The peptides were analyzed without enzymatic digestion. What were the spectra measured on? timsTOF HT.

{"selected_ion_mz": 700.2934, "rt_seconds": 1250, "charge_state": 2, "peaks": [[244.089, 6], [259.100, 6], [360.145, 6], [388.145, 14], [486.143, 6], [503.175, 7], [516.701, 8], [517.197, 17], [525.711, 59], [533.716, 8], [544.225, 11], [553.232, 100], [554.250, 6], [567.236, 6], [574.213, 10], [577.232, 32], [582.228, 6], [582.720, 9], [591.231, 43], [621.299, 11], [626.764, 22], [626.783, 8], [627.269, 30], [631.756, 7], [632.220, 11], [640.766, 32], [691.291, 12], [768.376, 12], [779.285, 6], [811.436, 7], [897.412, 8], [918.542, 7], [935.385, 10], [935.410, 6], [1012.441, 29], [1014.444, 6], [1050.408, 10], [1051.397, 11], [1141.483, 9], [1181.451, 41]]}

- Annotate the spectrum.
  621.299 = y(5)+, 768.376 = y(6)+ +F, 897.412 = y(7)+ +E, 1012.441 = y(8)+ +D, 1141.483 = y(9)+ +E, 259.100 = b(3)+ +SGN, 388.145 = b(4)+ +E, 503.175 = b(5)+ +D, 632.220 = b(6)+ +E, 779.285 = b(7)+ +F, 935.385 = b(8)+ +R, 1050.408 = b(9)+ +D, 525.711 = b(9)++, 1181.451 = b(10)+ +M, 591.231 = b(10)++, 640.766 = b(11)++ +V, 486.143 = b(5)-NH3+, 516.701 = b(9)-H2O++, 517.197 = b(9)-NH3++, 582.228 = b(10)-H2O++, 582.720 = b(10)-NH3++, 631.756 = b(11)-H2O++, 691.291 = prec-H2O++

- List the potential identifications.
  {"SGNEDEFRDMVT": 0.99}